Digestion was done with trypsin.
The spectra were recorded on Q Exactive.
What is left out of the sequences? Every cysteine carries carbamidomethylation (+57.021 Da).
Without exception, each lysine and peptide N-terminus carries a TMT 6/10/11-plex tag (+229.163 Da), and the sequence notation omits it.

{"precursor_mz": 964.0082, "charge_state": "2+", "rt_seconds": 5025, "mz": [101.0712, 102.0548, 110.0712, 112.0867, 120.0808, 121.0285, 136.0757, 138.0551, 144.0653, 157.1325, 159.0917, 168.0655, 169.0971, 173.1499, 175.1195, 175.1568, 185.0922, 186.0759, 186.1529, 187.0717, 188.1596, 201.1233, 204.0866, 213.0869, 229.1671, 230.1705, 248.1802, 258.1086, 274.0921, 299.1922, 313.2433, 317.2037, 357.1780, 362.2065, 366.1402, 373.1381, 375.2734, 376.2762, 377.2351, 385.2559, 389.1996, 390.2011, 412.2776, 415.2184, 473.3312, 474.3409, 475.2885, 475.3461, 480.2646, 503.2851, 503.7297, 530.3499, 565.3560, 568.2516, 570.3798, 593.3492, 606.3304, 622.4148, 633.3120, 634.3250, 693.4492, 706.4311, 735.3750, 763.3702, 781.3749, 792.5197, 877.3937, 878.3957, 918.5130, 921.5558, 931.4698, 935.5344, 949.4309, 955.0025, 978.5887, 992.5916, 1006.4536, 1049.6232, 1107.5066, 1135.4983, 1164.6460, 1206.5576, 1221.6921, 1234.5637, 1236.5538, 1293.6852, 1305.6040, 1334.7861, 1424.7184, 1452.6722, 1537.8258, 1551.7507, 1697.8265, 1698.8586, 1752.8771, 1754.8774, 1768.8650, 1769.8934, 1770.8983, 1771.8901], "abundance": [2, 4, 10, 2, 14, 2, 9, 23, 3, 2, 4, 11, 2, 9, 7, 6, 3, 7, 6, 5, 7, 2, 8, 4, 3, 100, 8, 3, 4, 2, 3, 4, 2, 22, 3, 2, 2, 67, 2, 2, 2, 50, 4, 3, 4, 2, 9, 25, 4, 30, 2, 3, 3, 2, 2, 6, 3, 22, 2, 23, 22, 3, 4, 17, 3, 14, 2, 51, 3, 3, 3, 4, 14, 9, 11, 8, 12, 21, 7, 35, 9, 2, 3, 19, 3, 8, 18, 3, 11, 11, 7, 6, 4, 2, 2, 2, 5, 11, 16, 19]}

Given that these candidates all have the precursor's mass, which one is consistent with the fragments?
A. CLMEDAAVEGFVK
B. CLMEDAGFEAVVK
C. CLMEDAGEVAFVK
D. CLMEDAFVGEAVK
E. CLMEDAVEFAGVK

C: CLMEDAGEVAFVK. Count of matched b and y ions: 18 for A, 18 for B, 24 for C, 16 for D and 16 for E.

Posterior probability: 99%
Marked peaks:
376.2762	y1
475.3461	y2
622.4148	y3
693.4492	y4
792.5197	y5
921.5558	y6
978.5887	y7
1049.6232	y8
1164.6460	y9
1293.6852	y10
1424.7184	y11
1537.8258	y12
390.2011	b1
503.2851	b2
634.3250	b3
763.3702	b4
878.3957	b5
949.4309	b6
1006.4536	b7
1135.4983	b8
1234.5637	b9
1305.6040	b10
1452.6722	b11
1551.7507	b12
362.2065	a1
475.2885	a2
606.3304	a3
735.3750	a4
1107.5066	a8
955.0025	precursor-H2O²⁺
187.0717	internal DA
258.1086	internal AGE
357.1780	internal AGEV
373.1381	internal EDAG
102.0548	imm E
120.0808	imm F
230.1705	tag ion